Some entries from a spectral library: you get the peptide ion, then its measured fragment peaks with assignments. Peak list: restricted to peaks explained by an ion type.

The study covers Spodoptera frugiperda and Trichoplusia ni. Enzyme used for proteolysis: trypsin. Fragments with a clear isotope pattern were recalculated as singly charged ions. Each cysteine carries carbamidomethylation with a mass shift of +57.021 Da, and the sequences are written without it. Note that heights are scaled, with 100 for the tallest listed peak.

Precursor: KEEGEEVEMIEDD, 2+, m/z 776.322
134.045 100 y1
231.061 19 y2-H2O
249.071 61 y2
358.159 19 int. EEV
360.103 19 y3-H2O
378.113 14 y3
702.291 23 b6
801.361 25 b7
930.402 72 b8
1061.443 61 b9
Reliability: confident, 99%

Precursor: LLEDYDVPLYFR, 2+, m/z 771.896
120.081 8 imm. F
136.076 18 imm. Y
175.119 21 y1
187.108 7 int. DV-CO
199.181 98 a2
211.144 8 int. PL
215.103 10 int. DV
215.139 10 int. LE-CO
227.066 4 int. ED-H2O
227.175 41 b2
243.134 10 int. LE
245.077 9 int. ED
251.102 5 int. DY-CO
279.097 10 int. DY
322.187 10 y2
358.160 11 int. LED
374.208 9 int. PLY
394.125 8 int. DYD
468.223 7 y3-NH3
471.246 5 b4
485.252 7 y3
523.168 5 int. EDYD
678.362 14 y5-NH3
695.387 100 y5
794.456 72 y6
909.483 33 y7
1072.546 32 y8
1187.574 32 y9
1298.606 8 y10-H2O
1316.616 40 y10
Reliability: confident, 99%

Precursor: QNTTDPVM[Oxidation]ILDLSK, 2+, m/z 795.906
129.102 30 y1-H2O
130.087 23 y1-NH3
147.113 41 y1
169.134 22 int. PV-CO
197.128 16 int. PV
201.123 20 int. LS
225.098 29 b2-H2O
226.082 40 b2-NH3
229.118 20 int. LD
234.145 43 y2
243.109 31 b2
327.129 24 b3-NH3
344.163 45 int. PVM[Oxidation]
347.229 25 y3
457.251 16 int. PVM[Oxidation]I
462.257 30 y4
542.220 46 b5-H2O
575.342 28 y5
685.359 27 int. PVM[Oxidation]ILD
688.425 20 y6
771.463 23 y7-CH4SO
835.462 17 y7
967.583 73 y9-CH4SO
1031.586 100 y9
Reliability: confident, 99%

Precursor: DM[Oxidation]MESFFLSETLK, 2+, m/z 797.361
120.081 25 imm. F
129.102 17 y1-H2O
130.086 10 y1-NH3
147.113 21 y1
199.071 16 b2-CH4SO
201.123 6 int. LS
215.139 6 int. TL
260.197 10 y2
261.090 10 int. ME
263.069 100 b2
318.130 5 int. SET
330.111 9 b3-CH4SO
361.244 14 y3
382.177 10 int. SFF
394.109 15 b3
490.289 7 y4
577.318 25 y5
690.404 15 y6
837.471 20 y7
984.540 13 y8
1071.577 23 y9
1200.617 9 y10
1331.655 16 y11
Reliability: confident, 99%